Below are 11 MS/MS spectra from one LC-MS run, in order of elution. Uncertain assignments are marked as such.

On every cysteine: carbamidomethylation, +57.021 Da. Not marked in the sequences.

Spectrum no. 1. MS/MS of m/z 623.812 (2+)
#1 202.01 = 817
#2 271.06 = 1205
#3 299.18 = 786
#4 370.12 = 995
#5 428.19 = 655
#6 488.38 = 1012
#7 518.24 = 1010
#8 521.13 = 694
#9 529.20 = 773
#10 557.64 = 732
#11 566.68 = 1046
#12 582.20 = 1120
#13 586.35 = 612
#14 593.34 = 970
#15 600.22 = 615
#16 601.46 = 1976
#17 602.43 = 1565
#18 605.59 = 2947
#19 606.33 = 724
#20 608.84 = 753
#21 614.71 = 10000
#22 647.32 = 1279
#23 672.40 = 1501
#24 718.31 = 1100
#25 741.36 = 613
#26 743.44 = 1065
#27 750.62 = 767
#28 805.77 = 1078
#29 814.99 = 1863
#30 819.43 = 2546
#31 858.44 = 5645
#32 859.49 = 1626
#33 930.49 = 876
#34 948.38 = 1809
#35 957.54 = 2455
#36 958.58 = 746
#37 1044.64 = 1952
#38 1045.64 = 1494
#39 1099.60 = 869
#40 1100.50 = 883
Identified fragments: y4 = 518.24, y5 = 647.32, y6 = 718.31, y7 = 819.43, y8 = 948.38, b3 = 299.18, b4 = 428.19, b5 = 529.20, b6 = 600.22, b8 = 858.44, b10 = 1100.50, y8-H2O = 930.49, b6-H2O = 582.20, a3 = 271.06, parent-H2O^2 = 614.71, b8 M+1 = 859.49
Proposed sequence: (+43.01)-AALETAEEIEK
Probability correct: 90%
Next best: none in contention
Matched intensity: 52%; Protein's organism: Bacillus subtilis

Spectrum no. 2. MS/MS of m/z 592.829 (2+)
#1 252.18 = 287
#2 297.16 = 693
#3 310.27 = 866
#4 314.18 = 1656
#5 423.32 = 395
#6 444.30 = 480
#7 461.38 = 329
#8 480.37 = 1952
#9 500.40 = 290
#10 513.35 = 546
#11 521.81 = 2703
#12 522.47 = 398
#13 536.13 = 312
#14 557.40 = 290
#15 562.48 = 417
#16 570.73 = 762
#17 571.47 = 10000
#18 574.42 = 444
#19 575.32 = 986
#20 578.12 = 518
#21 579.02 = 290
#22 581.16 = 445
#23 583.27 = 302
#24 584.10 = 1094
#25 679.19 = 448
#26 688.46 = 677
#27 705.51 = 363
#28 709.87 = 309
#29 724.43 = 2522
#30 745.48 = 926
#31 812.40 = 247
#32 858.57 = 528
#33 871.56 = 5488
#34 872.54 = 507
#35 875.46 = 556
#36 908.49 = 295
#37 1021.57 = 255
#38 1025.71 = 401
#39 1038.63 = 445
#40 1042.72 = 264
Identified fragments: y2 = 310.27, y3 = 423.32, y4 = 480.37, y6 = 724.43, y7 = 871.56, y8 = 1042.72, y8^2 = 521.81, y9^2 = 557.40, b3 = 314.18, b4 = 461.38, b6 = 705.51, b8 = 875.46, b9 = 1038.63, y8-NH3 = 1025.71, b4-NH3 = 444.30, b5-H2O = 574.42, b5-NH3 = 575.32, b6-NH3 = 688.46, b7-NH3 = 745.48, b8-NH3 = 858.57, b9-NH3 = 1021.57, parent-H2O^2 = 584.10, y7 M+1 = 872.54
Proposed sequence: AAK(+43.01)FMLGLYK
Probability correct: 85%
Next best: other (15%)
Matched intensity: 59%; Protein's organism: Bacillus subtilis

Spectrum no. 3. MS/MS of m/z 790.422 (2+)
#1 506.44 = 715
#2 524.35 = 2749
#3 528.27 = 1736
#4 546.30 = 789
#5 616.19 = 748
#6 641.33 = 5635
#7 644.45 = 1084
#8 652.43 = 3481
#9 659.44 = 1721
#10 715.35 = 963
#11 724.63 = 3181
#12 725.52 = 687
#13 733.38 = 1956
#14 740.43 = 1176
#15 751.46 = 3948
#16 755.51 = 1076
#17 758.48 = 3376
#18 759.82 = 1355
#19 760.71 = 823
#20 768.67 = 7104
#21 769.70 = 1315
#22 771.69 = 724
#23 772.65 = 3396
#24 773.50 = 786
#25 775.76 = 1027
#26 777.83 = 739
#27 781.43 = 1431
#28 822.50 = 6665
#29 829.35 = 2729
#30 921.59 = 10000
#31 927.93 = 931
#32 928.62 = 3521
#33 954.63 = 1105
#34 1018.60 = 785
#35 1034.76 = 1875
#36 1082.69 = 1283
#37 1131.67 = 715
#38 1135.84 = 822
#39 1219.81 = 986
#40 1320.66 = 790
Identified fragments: y4 = 524.35, y5 = 652.43, y6 = 751.46, y7 = 822.50, y8 = 921.59, y9 = 1034.76, y10 = 1135.84, b6 = 546.30, b7 = 659.44, b8 = 758.48, b9 = 829.35, b10 = 928.62, b13 = 1320.66, y4-H2O = 506.44, y14-H2O^2 = 724.63, b6-H2O = 528.27, b7-H2O = 641.33, b8-H2O = 740.43, y14^2 or y6-H2O = 733.38, parent-H2O^2 = 781.43
Proposed sequence: (+43.01)-ASEGGTIVAVQYTIK
Probability correct: 85%
Next best: other (15%)
Matched intensity: 68%; Protein's organism: Bacillus subtilis

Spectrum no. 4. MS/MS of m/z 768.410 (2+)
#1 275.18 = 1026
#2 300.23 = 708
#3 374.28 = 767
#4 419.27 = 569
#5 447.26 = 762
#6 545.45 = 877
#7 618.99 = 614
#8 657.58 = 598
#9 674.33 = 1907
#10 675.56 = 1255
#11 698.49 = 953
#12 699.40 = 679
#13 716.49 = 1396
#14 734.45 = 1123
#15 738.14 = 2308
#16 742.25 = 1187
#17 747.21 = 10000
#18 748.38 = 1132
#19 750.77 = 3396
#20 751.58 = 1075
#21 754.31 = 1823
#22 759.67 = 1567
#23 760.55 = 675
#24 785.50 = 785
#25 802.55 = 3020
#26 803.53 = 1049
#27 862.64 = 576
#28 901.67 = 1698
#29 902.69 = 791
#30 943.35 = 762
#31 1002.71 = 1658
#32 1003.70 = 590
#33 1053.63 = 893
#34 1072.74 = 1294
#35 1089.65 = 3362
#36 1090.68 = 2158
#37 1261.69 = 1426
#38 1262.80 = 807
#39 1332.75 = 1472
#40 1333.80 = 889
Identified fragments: y3 = 275.18, y4 = 374.28, y5 = 545.45, y6 = 674.33, y7 = 802.55, y8 = 901.67, y9 = 1002.71, y10 = 1089.65, y11^2 = 618.99, b3 = 300.23, b4 = 447.26, b7 = 734.45, b8 = 862.64, b11 = 1261.69, b12 = 1332.75, y7-NH3 = 785.50, b7-H2O = 716.49, a4 = 419.27, parent-H2O^2 = 759.67, y7 M+1 = 803.53, y8 M+1 = 902.69, y9 M+1 = 1003.70, y10 M+1 = 1090.68, b11 M+1 = 1262.80, b12 M+1 = 1333.80
Proposed sequence: ADLFSTVQEK(+43.01)VAGK
Probability correct: 90%
Next best: none in contention
Matched intensity: 53%; Protein's organism: Bacillus subtilis

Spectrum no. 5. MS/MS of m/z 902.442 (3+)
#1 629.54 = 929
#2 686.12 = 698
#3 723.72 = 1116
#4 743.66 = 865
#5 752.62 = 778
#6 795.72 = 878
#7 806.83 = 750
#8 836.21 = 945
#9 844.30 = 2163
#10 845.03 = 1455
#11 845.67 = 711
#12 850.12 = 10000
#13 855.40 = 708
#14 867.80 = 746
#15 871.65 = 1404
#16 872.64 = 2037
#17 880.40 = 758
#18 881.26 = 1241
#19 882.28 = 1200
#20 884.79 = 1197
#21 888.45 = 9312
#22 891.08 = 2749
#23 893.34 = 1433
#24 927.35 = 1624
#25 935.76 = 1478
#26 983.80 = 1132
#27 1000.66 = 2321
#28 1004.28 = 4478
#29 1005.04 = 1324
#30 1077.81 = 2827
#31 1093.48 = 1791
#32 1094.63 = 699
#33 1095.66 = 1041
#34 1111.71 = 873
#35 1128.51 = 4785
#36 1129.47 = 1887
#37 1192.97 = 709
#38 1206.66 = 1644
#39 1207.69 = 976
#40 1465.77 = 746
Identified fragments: y5 = 629.54, y6 = 743.66, y7 = 872.64, y8 = 1000.66, y11^2 = 686.12, y13^2 = 806.83, y14^2 = 871.65, y15^2 = 935.76, y16^2 = 1004.28, y17^2 = 1077.81, y18^3 = 752.62, y19^2 = 1192.97, y19^3 = 795.72, y20^3 = 850.12, b6 = 836.21, b8 = 1093.48, b9 = 1206.66, b17^2 = 1095.66, y9-NH3 = 1111.71, y9 or y18^2 = 1128.51, b8 M+1 = 1094.63, b9 M+1 = 1207.69
Proposed sequence: (+43.01)-DYETFHQEIEELQQENLQLKK
Probability correct: 80%
Next best: other (20%)

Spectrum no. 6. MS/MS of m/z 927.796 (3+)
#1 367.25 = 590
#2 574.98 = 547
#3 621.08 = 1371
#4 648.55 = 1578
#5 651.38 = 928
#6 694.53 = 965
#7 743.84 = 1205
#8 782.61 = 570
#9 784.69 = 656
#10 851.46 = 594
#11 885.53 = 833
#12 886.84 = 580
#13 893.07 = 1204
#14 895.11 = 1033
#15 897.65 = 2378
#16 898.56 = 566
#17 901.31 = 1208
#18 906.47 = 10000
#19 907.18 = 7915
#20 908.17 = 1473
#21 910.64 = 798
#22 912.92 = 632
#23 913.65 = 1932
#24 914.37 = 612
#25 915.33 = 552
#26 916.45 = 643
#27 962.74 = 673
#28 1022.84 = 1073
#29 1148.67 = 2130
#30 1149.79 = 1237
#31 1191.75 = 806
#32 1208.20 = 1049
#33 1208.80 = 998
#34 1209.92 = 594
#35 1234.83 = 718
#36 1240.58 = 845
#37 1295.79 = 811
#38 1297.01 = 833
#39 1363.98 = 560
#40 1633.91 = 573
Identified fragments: y3 = 367.25, y6 = 651.38, y8 = 851.46, y11 = 1148.67, y11^2 = 574.98, y12 = 1295.79, y12^2 = 648.55, y17^2 = 913.65, b12 = 1240.58, b12^2 = 621.08, b13^2 = 694.53, b14^2 = 743.84, b15 = 1633.91, b23^2 = 1208.20, y11 M+1 = 1149.79
Proposed sequence: (+43.01)-APDSEIKGDANVFVFPSLEAGNIGYK
Probability correct: 30%
Next best: APDSEIK(+43.01)GDANVFVFPSLEAGNIGYK (5%); other (65%)

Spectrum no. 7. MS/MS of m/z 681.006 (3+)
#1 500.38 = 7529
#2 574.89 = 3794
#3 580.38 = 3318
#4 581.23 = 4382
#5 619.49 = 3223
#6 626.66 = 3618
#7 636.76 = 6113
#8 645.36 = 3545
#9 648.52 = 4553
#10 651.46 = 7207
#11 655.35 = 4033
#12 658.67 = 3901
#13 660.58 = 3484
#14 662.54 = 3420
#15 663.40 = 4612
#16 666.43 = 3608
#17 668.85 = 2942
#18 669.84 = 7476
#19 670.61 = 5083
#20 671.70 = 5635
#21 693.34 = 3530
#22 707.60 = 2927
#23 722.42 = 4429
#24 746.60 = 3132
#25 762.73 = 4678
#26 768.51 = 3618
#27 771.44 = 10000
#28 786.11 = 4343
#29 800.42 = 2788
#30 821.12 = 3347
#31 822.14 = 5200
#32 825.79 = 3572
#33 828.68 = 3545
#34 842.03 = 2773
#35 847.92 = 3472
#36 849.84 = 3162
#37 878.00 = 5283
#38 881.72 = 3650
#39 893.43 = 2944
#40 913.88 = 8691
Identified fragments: y6 = 651.46, y7 = 722.42, y11^2 = 574.89, y12^2 = 648.52, y14^2 = 771.44, y15^2 = 821.12, y16^2 = 878.00, y17^2 = 913.88, b5 = 500.38, b8 = 893.43, b12^2 = 660.58
Proposed sequence: (+43.01)-GDANVFVFPSLEAGNIGYK
Probability correct: 35%
Next best: other (65%)

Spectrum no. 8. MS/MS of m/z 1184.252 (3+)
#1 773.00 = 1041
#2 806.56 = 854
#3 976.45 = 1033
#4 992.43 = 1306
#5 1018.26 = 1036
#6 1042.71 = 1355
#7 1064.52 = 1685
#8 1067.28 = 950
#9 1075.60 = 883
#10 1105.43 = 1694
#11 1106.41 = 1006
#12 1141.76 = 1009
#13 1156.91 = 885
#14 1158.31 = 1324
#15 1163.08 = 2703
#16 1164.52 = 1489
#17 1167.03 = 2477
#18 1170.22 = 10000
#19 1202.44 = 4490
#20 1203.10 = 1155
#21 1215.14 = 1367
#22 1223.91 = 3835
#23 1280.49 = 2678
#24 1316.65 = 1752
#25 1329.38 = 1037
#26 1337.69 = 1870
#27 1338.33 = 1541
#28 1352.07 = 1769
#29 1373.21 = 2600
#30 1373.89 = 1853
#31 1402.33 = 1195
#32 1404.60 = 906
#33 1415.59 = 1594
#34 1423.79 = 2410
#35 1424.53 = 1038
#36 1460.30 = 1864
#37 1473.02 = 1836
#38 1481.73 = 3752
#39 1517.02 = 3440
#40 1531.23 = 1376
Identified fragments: y14^2 = 773.00, y19^2 = 1064.52, y22^2 = 1223.91, y23^2 = 1280.49, y24^2 = 1337.69, y25^2 = 1373.21, y26^2 = 1423.79, y28^2 = 1517.02, b10 = 992.43, b11 = 1105.43, b14 = 1424.53, b28^2 or y27^2 = 1481.73, b11 M+1 = 1106.41
Proposed sequence: FADNAADTADIGFDAQLK(+43.01)VVDEAINQVSSQRAK
Probability correct: 30%
Next best: other (70%)

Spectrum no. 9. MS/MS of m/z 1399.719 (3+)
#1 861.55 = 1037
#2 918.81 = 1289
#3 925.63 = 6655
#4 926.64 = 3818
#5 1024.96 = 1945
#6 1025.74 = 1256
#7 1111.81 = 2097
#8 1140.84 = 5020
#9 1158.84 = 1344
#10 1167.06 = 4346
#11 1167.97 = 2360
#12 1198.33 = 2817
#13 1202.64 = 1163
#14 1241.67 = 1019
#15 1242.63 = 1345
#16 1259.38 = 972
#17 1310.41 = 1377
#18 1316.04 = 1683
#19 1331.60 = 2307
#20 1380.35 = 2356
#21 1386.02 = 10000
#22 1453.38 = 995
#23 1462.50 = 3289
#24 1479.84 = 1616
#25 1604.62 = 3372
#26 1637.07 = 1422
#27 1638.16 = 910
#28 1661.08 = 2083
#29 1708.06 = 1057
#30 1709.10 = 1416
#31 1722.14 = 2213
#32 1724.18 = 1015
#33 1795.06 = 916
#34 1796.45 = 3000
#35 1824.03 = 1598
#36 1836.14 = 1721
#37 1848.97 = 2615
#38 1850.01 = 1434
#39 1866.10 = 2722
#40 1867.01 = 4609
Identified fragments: y8 = 925.63, y9 = 1024.96, y10 = 1111.81, y12 = 1316.04, y15 = 1722.14, y21^2 = 1167.06, b16 = 1708.06, b17 = 1795.06, b18 = 1866.10, b15 or b31^2 = 1637.07, y8 M+1 = 926.64
Proposed sequence: (+43.01)-YTGLEGDVLGIDRFGASAPGETIINEYGFSVPNVVNRVK
Probability correct: 25%
Next best: other (75%)

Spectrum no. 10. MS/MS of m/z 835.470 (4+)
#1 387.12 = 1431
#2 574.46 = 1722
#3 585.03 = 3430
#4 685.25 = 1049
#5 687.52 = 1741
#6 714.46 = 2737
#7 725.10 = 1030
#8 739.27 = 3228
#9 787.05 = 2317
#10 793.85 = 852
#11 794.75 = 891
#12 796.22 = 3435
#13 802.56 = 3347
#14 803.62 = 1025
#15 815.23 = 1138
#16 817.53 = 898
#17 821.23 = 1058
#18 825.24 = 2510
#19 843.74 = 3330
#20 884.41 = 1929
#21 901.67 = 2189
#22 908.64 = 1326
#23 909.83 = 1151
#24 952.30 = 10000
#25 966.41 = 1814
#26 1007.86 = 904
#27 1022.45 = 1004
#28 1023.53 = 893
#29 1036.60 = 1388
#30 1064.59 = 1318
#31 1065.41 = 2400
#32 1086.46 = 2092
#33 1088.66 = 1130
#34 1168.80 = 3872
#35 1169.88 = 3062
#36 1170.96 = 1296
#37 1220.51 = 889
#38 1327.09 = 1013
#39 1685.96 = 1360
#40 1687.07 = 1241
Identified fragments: nothing assigned
Proposed sequence: no peptide assigned

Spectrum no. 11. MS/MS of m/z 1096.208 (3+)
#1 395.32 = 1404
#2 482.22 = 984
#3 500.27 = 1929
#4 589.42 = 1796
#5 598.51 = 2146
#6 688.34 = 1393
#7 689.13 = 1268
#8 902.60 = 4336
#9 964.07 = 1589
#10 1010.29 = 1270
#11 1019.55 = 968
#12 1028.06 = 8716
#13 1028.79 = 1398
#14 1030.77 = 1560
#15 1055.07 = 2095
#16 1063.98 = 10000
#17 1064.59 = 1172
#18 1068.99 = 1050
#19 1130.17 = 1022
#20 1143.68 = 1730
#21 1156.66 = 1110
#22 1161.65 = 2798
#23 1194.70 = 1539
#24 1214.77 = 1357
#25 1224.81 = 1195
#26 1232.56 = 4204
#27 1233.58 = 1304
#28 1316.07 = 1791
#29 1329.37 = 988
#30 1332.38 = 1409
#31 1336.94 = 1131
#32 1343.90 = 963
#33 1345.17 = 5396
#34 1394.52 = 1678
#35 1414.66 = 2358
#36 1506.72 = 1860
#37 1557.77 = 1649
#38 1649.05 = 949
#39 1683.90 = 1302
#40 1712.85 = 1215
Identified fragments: y5 = 589.42, y6 = 688.34, y8 = 902.60, y9 = 1030.77, y10 = 1143.68, y11 = 1214.77, y12 = 1343.90, y19^2 = 1028.06, y20^2 = 1063.98, y25^2 = 1316.07, y27^2 = 1394.52, b5 = 500.27, b12 = 1161.65, b13 = 1232.56, b28^2 = 1414.66, b30^2 = 1506.72, y22-H2O^2 = 1156.66, b5-H2O = 482.22, b13 M+1 = 1233.58
Proposed sequence: (+43.01)-GLNTAVGDEGGFAPNLGSNEEALQTIVEAIEK
Probability correct: 35%
Next best: other (65%)

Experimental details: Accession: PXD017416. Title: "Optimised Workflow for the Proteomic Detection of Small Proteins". The sample was sourced from Bacillus subtilis subsp. subtilis str. 168. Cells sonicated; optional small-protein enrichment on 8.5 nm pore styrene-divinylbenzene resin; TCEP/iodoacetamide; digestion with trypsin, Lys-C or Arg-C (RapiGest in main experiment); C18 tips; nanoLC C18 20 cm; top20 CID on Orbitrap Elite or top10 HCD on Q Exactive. Recorded for this sample: strain: 168 trp+; material: cells; extract: Lys-C digest; method: LTQ Orbitrap Elite, CID. Enzymatic digestion was performed using trypsin. These are CID spectra. Fragment tolerance: 0.5 m/z.